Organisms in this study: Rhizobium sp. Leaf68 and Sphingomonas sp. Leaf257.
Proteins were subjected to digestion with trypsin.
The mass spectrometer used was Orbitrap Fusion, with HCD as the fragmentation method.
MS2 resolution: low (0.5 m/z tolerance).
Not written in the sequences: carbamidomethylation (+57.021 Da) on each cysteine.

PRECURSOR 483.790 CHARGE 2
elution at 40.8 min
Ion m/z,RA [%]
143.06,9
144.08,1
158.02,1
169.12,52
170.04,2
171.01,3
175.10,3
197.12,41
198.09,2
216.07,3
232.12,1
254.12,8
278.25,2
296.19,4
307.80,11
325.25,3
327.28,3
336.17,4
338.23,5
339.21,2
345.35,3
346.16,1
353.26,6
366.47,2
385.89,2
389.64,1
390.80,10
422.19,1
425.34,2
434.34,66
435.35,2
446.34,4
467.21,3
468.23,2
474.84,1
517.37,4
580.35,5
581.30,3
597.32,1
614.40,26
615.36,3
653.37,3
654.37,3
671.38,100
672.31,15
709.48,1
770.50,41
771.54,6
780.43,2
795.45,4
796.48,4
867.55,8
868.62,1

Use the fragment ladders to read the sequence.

The precursor's neutral mass is 965.565 Da, given m/z 483.790 and charge 2+.

y ladder (C-terminus first), start = water + proton (19.018):
y1 175.10: +156.08 = R
y3 345.35: +170.25 = possibly A + V, or G + L/I (order not shown)
y4 446.34: +100.99 = T
y5 517.37: +71.03 = A
y6 614.40: +97.03 = P
y7 671.38: +56.98 = G
y8 770.50: +99.12 = V
y9 867.55: +97.05 = P
MH+ - last y ion: 99.02 = V

Start at 1.007 (a proton) and follow the b series from the N-terminus:
b2 197.12: +196.11 = possibly P + V (order not shown)
b3 296.19: +99.07 = V
b4 353.26: +57.07 = G

That gives VPVGPAT<gap 170.25>R; these steps do not settle the rest.

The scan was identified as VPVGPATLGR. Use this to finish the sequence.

LG weighs 170.106, for the gap of 170.25.
Its calculated mass is 965.566 Da, and the precursor gives 965.565.

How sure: almost certain
Peak labels: 671.38: y7; 434.34: y9 2+; 169.12: a2; 770.50: y8; 197.12: b2; 614.40: y6; 672.31: y7 isotope; 307.80: y6 2+; 867.55: y9; 353.26: b4; 771.54: y8 isotope; 446.34: y4; 517.37: y5; 296.19: b3; 345.35: y3; 654.37: y7-NH3; 615.36: y6 isotope; 653.37: y7-H2O; 325.25: a4; 175.10: y1; 868.62: y9 isotope